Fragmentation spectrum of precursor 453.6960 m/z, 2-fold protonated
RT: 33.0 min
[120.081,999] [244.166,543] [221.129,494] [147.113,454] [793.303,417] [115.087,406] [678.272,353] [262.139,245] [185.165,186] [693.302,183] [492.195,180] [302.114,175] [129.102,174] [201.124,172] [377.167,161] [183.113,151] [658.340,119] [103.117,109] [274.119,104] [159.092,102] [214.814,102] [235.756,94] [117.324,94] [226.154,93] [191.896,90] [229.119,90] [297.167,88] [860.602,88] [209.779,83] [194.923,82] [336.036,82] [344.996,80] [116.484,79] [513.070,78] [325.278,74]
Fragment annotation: [(147.113, "y1"), (262.139, "y2"), (377.167, "y3"), (492.195, "y4"), (678.272, "y5"), (793.303, "y6"), (229.119, "b2"), (129.102, "y1-H2O"), (201.124, "a2"), (159.092, "W immonium")]
ID: IDWDDDK
Confidence: 99%
Elemental formula: C39H55N9O16
Calculated monoisotopic mass: 905.3767 Da
Bond coverage: 6 of 6
Stretches of unproven order: none

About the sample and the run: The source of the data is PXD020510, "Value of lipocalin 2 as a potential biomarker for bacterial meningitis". The biological material was derived from Homo sapiens. Conditions of this sample: material: cerebrospinal fluid. The digesting enzyme was trypsin. The measurements were made on Q Exactive HF.